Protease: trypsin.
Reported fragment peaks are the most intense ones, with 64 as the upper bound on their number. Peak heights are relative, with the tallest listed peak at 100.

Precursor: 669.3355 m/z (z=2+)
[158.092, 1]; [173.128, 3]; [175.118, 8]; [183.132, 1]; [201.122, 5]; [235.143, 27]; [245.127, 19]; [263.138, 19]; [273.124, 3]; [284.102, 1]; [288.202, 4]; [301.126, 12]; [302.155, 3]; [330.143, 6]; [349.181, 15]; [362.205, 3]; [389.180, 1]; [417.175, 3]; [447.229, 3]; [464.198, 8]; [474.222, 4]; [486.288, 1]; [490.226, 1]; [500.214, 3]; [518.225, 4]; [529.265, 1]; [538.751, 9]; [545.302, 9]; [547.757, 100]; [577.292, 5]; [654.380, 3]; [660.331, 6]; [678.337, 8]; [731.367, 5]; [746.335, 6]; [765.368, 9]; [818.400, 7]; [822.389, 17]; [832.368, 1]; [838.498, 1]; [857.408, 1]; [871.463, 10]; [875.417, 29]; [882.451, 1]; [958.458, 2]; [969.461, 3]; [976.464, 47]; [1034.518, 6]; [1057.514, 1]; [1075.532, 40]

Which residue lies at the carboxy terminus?
R, that is, arginine.

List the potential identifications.
YVVTGSADQELR
Estimated probability: 99%

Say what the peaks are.
y1 (175.118) | y2 (288.202) | y4 (545.302) | y5 (660.331) | y6 (731.367) | y7 (818.400) | y8 (875.417) | y9 (976.464) | y10 (1075.532) | b2 (263.138) | b3 (362.205) | b7 (678.337) | y1-NH3 (158.092) | y8-H2O (857.408) | y9-H2O (958.458) | y10-H2O (1057.514) | y10-H2O++ (529.265) | b2-H2O (245.127) | a2 (235.143) | int VT-CO (173.128) | int VT (201.122)

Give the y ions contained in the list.
y1, y2, y4, y5, y6, y7, y8, y9 and y10.

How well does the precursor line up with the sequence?
Since the calculated m/z is 669.3384, the error works out to -4.4 ppm.

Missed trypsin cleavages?
It has none.

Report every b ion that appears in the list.
b2, b3 and b7.